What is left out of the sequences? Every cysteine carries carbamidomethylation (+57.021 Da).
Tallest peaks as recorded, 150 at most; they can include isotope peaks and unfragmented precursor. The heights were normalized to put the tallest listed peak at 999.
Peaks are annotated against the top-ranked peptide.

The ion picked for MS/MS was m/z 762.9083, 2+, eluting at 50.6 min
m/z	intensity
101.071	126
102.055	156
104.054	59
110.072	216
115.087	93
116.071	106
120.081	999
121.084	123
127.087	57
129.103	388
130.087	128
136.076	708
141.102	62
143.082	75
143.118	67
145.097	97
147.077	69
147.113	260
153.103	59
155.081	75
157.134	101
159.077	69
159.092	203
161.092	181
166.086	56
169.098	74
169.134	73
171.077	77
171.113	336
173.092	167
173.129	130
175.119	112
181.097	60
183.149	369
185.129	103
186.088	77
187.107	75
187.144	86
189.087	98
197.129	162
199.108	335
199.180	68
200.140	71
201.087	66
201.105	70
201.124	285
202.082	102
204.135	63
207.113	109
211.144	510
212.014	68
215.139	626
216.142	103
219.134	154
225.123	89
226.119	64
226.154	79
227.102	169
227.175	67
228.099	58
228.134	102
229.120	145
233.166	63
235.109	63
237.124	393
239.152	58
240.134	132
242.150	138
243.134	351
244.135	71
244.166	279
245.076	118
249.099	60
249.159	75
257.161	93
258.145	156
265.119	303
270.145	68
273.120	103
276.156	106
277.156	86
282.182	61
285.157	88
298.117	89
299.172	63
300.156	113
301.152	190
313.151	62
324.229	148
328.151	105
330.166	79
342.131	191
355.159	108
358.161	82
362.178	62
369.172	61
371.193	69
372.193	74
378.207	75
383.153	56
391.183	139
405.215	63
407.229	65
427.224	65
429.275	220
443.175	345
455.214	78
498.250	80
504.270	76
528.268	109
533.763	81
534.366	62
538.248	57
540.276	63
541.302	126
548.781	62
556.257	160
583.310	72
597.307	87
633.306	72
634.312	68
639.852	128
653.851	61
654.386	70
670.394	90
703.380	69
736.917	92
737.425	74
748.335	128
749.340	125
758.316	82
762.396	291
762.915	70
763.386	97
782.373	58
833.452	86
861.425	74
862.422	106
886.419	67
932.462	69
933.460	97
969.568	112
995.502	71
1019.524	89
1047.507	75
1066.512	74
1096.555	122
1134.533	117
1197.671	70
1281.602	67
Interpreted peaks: [(443.175, "b(4)"), (171.113, "a(2)"), (199.108, "b(2)"), (201.124, "y(2)-H2O"), (429.275, "y(4)"), (556.257, "b(5)"), (102.055, "immonium E"), (219.134, "y(2)"), (1096.555, "b(10)"), (300.156, "a(3)"), (969.568, "y(9)"), (528.268, "a(5)"), (328.151, "b(3)"), (597.307, "b(11)^2"), (758.316, "b(7)"), (1197.671, "y(11)"), (762.915, "precursor^2"), (703.380, "y(13)-H2O^2"), (886.419, "b(8)"), (540.276, "b(10)-NH3^2"), (548.781, "b(10)^2"), (653.851, "b(12)^2"), (181.097, "b(2)-H2O"), (538.248, "b(5)-H2O")]
Proposed peptide: TPEDISDKPLPLLS
Posterior probability: 0.99
Modified residues: none
Formula: C68H113N15O24
Error: -4.1 ppm
Bond coverage: 9 of 13
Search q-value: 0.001
Precursor neutral mass: 1523.802 Da
Residues whose order the peaks leave open: T1-P2, S6-D7, P9-L10, L13-S14

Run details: Species sampled: Saccharomyces cerevisiae. Sample details: material: affinity-purified protein complexes from cell lysate; medium: YPD rich medium; time: grown to OD600 1.0; extract: anti-FLAG or IgG bead affinity purification, on-bead trypsin digest. The enzyme used for digestion was trypsin. Mass spectrometer: Q Exactive HF. Fragmentation method: HCD.